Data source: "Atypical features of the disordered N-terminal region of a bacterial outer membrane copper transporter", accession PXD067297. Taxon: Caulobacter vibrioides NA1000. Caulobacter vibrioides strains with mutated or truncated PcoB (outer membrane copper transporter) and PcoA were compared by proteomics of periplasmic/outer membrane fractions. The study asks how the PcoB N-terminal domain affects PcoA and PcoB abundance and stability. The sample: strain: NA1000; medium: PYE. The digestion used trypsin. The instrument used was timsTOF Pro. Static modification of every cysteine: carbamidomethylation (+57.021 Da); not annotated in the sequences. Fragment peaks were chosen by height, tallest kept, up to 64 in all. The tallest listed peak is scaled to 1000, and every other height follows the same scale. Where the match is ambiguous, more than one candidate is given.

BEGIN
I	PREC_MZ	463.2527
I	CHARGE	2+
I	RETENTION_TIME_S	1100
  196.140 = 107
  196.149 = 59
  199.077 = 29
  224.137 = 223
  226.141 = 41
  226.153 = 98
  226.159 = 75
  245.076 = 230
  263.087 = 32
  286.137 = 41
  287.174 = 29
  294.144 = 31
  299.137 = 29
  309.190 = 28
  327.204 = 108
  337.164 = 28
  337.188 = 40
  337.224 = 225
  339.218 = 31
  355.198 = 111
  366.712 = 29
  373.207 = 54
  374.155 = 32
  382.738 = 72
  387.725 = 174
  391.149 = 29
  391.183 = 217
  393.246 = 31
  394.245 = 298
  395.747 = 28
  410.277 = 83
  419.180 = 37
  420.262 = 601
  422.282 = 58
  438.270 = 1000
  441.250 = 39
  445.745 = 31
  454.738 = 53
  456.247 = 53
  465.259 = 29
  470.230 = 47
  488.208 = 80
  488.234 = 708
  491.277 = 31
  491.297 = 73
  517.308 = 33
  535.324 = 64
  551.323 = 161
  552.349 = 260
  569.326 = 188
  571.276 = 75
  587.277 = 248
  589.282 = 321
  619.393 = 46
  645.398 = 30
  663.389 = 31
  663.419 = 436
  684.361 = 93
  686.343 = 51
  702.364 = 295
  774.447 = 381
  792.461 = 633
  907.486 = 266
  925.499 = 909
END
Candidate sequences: no peptide assigned